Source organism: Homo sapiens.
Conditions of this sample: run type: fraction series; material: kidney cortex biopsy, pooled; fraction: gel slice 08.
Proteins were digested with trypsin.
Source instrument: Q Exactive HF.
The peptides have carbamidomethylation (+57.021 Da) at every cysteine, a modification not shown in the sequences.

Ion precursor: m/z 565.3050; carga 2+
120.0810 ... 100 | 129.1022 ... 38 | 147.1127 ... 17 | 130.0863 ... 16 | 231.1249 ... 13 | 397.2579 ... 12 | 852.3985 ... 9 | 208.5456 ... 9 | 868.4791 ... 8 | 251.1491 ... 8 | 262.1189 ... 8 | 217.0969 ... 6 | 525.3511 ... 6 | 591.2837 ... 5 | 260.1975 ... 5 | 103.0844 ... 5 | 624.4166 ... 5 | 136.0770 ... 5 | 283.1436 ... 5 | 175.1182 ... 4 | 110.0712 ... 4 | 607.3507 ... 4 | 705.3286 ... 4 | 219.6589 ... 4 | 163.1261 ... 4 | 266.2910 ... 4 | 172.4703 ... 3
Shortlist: {"FNDEVKHIK": 0.99}
Elemental formula: C51H80N14O15
Calculated mass: 1128.5928 Da
Precursor error: +2.4 ppm
Explained intensity: 76%
Fragment annotation:
- 110.0712: imm(H)
- 120.0810: imm(F)
- 129.1022: y1-H2O
- 130.0863: y1-NH3
- 147.1127: y1
- 251.1491: internal HI
- 260.1975: y2
- 262.1189: b2
- 397.2579: y3
- 525.3511: y4
- 624.4166: y5
- 852.3985: b7-H2O
- 868.4791: y7